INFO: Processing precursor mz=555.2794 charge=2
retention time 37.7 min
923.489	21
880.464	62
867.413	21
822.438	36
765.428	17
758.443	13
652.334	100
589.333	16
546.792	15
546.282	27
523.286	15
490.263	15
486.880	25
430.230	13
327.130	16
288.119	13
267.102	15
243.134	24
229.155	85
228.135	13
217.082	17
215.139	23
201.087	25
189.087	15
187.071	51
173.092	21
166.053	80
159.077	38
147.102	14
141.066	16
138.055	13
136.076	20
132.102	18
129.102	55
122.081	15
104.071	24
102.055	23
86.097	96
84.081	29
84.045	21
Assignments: y1+ at 166.053 | y6+ at 652.334 | y8+ at 822.438 | y9+ at 923.489 | b2+ at 187.071 | b3+ at 288.119 | y2-CH4SO+ at 215.139 | y8-CH4SO+ at 758.443 | b4-H2O+ at 327.130 | a2+ at 159.077 | internal ST at 189.087 | internal GLG at 228.135 | imm(E-H2O) at 84.045 | imm(K-NH3) at 84.081 | imm(L/I) at 86.097 | imm(E) at 102.055
Candidates, best first:
* GETGLGKSTLM[Oxidation] [50%]
* GETGIGKSTLM[Oxidation] [50%]
The sequence fits with Ile and with Leu.
Measured neutral mass: 1108.544 Da

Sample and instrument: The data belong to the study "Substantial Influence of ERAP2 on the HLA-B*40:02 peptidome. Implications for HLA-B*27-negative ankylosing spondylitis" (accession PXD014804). Taxonomy: Homo sapiens. The peptides were measured without protease digestion. Spectra from Q Exactive, fragmentation method HCD.